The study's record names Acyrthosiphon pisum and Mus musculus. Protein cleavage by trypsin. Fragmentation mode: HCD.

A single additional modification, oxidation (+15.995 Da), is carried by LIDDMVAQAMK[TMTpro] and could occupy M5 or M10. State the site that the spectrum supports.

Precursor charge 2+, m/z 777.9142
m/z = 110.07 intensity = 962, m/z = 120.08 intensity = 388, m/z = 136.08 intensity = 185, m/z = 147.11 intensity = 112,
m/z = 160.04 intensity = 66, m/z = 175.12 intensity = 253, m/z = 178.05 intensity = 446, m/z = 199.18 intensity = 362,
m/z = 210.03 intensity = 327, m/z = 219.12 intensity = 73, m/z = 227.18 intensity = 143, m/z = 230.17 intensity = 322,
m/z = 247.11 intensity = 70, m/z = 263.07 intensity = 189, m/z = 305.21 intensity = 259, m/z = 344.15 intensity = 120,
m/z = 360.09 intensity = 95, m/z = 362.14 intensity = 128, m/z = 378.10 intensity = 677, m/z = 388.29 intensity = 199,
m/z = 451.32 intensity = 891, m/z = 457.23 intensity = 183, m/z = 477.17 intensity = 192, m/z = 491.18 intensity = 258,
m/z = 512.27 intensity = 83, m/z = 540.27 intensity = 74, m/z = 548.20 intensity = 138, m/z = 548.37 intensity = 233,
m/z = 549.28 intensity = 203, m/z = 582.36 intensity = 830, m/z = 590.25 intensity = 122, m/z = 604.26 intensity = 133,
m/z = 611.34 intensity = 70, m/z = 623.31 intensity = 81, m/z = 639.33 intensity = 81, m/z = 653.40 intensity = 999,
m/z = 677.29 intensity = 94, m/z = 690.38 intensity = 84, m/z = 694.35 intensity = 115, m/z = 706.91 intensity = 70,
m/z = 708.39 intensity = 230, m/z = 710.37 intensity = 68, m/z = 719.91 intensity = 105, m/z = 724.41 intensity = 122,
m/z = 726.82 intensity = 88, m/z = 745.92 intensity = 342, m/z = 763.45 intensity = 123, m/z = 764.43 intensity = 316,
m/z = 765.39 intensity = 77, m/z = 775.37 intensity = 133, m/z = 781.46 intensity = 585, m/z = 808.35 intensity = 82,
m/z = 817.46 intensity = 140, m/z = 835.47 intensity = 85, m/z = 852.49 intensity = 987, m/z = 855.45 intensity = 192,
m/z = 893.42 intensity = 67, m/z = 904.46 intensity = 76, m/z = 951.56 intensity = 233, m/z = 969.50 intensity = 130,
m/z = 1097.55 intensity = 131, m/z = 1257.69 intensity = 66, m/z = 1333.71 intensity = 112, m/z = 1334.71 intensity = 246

The position is M5, as in LIDDM[Oxidation]VAQAMK[TMTpro]. y(2) at 582.36, y(3) at 653.40 and y(5) at 852.49 can be matched with the modification on M5, but not with it on M10.

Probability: 99%
Peak labels: 199.18 = a(2), 227.18 = b(2), 305.21 = tag ion, 344.15 = int. IDD, 362.14 = int. DM[Oxidation]V, 378.10 = int. DDM[Oxidation], 451.32 = y(1), 457.23 = b(4), 477.17 = int. DDM[Oxidation]V, 491.18 = int. IDDM[Oxidation], 540.27 = b(5)-CH4SO, 582.36 = y(2), 604.26 = b(5), 639.33 = b(6)-CH4SO, 653.40 = y(3), 710.37 = b(7)-CH4SO, 763.45 = y(4)-H2O, 764.43 = y(4)-NH3, 781.46 = y(4), 835.47 = y(5)-NH3, 852.49 = y(5), 951.56 = y(6)